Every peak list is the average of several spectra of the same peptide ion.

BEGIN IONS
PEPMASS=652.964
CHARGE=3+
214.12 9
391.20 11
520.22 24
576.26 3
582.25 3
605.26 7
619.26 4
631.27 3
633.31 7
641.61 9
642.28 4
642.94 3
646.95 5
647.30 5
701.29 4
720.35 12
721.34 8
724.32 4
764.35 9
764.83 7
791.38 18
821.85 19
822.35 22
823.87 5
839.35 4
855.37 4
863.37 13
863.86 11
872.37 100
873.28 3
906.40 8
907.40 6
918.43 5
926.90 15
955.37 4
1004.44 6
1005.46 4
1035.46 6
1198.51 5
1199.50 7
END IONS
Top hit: NVTDSNKYEDASIESER (almost certain)
Mods: none; Explained intensity: 77%; Residues the ladder does not order: N1-V2, S5-N6, S15-R17
Peaks accounted for: 391.20 is y3 | 520.22 is y4 | 633.31 is y5 | 720.35 is y6 | 791.38 is y7 | 906.40 is y8 | 1035.46 is y9 | 1198.51 is y10 | 764.35 is y13^2 | 821.85 is y14^2 | 872.37 is y15^2 | 214.12 is b2 | 631.27 is b6 | 619.26 is b11^2 | 863.37 is y15-H2O^2 | 863.86 is y15-NH3^2 | 646.95 is precursor-H2O^3 | 647.30 is precursor-NH3^3 | 721.34 is y6 M+1 | 822.35 is y14^2 M+1 | 907.40 is y8 M+1 | 1199.50 is y10 M+1

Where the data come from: Sample source (organism): Zea mays. Precursor fragmentation: CID.